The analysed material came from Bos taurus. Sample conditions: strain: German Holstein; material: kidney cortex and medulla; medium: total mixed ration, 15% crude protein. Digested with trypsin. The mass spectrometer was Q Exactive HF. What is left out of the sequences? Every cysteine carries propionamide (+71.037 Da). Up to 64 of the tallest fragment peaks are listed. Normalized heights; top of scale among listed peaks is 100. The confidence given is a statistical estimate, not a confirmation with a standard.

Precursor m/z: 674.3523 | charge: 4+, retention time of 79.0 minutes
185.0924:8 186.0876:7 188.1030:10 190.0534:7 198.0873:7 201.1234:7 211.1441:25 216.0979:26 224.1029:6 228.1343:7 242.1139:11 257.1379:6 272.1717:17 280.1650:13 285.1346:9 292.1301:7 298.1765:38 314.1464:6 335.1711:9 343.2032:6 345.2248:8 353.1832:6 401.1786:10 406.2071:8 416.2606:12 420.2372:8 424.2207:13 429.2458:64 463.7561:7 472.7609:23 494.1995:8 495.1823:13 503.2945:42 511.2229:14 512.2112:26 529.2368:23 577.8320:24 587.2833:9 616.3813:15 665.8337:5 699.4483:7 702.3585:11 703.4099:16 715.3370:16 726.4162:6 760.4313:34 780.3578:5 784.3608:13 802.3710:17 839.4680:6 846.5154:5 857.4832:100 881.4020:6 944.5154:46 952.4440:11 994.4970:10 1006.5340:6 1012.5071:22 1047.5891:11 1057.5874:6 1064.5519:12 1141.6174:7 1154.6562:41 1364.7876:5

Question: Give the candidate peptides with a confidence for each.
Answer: NTNAGAPPGTAYQSPLPLSPGSLSAVAR (0.99)

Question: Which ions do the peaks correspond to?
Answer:
| m/z | ion |
|---|---|
| 857.4832 | y9+ |
| 429.2458 | y9++ |
| 944.5154 | y10+ |
| 503.2945 | y5+ |
| 1154.6562 | y12+ |
| 298.1765 | int(SPL) |
| 760.4313 | y8+ |
| 216.0979 | b2+ |
| 512.2112 | b6-NH3+ |
| 211.1441 | int(PL) |
| 577.8320 | y12++ |
| 529.2368 | b6+ |
| 472.7609 | y10++ |
| 703.4099 | y7+ |
| 616.3813 | y6+ |
| 511.2229 | b6-H2O+ |
| 280.1650 | int(SPL-H2O) |
| 424.2207 | int(PPGTA) |
| 416.2606 | y4+ |
| 242.1139 | int(SPG) |
| 952.4440 | b11+ |
| 188.1030 | a2+ |
| 401.1786 | b4+ |
| 587.2833 | int(PPGTAY) |
| 345.2248 | y3+ |
| 185.0924 | int(SP) |
| 420.2372 | y9-H2O++ |
| 201.1234 | int(LS) |
| 463.7561 | y10-H2O++ |
| 292.1301 | int(YQ) |
| 198.0873 | b2-H2O+ |
| 186.0876 | int(NA) |
| 314.1464 | int(NAGA) |
| 224.1029 | int(SPG-H2O) |
| 839.4680 | y9-H2O+ |
| 881.4020 | b10+ |
| 726.4162 | y15++ |
| 343.2032 | y7-H2O++ |
| 353.1832 | int(PPGT) |
| 780.3578 | b9+ |
| 1364.7876 | y14+ |

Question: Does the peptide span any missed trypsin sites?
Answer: Count: 0.